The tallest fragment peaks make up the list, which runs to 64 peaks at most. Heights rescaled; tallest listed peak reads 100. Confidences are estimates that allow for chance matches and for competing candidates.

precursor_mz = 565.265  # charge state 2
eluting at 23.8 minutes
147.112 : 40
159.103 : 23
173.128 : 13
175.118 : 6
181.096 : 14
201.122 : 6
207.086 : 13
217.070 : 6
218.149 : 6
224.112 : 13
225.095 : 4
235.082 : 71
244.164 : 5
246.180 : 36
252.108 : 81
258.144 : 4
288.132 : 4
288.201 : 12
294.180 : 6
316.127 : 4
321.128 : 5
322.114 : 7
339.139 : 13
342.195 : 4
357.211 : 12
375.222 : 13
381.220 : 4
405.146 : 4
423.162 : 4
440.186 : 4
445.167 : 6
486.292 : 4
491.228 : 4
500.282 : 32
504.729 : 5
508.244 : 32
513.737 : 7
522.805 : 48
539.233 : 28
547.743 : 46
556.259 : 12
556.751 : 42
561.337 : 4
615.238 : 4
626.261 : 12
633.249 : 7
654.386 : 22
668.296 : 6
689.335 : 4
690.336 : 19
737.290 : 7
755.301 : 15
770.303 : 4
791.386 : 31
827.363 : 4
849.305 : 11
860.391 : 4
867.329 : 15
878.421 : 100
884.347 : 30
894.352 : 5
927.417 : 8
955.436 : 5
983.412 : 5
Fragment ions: 147.11 y1, 207.09 HS-H2O internal, 224.11 a2, 225.10 HS internal, 235.08 b2-NH3, 246.18 y2, 252.11 b2, 288.13 TW internal, 316.13 WE internal, 321.13 b3-H2O, 322.11 b3-NH3, 339.14 b3, 357.21 y3-H2O, 375.22 y3, 423.16 b4-NH3, 440.19 b4, 445.17 WEE internal, 508.24 y8^2, 556.26 p-H2O^2, 556.75 p-NH3^2, 626.26 b5, 690.34 y5, 737.29 b6-H2O, 755.30 b6, 791.39 y6, 867.33 b7-NH3, 878.42 y7, 884.35 b7, 983.41 b8
What it could be:
#1 NHSTWEEVK (very high, 99%)
Elemental formula: C49H72N14O17
Calculated mass: 1128.5200 Da
Explained intensity: 63%
Bond coverage: 8 of 8
Measured neutral mass: 1128.515 Da
Specificity: one end was not made by the enzyme
Order not shown by the fragments: none

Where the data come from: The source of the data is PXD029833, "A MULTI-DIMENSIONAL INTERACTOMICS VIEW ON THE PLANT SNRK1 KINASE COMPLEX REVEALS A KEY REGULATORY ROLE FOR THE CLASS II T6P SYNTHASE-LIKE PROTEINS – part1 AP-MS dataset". Origin (species): Arabidopsis thaliana. Proteolysis was carried out with trypsin.